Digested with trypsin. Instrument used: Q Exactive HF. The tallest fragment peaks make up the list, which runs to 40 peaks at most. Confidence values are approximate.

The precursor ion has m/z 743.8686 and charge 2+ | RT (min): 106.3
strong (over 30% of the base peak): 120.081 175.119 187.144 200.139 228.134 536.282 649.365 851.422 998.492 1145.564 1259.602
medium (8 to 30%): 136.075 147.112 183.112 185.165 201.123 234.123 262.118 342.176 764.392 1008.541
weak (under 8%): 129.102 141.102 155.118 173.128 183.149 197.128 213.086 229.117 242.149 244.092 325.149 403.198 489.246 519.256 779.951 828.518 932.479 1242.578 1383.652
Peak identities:
| m/z | ion |
|---|---|
| 175.119 | y1 +R |
| 536.282 | y4 +PTY |
| 649.365 | y5 +L |
| 764.392 | y6 +D |
| 851.422 | y7 +S |
| 998.492 | y8 +F |
| 1145.564 | y9 +F |
| 1259.602 | y10 +N |
| 228.134 | b2 +NI |
| 342.176 | b3 +N |
| 489.246 | b4 +F |
| 519.256 | y4-NH3 |
| 1242.578 | y10-NH3 |
| 325.149 | b3-NH3 |
| 200.139 | a2 |
| 201.123 | DL-CO internal |
| 229.117 | DL internal |
| 234.123 | NF-CO internal |
| 262.118 | NF internal |
| 120.081 | imm F |
| 136.075 | imm Y |
Best match: NINFFSDLPTYR (99%)
Modified residues: none
Bonds covered: 8 of 11
Measured neutral mass: 1485.723 Da
Order not fixed by the main ion series: N1-I2, P9-Y11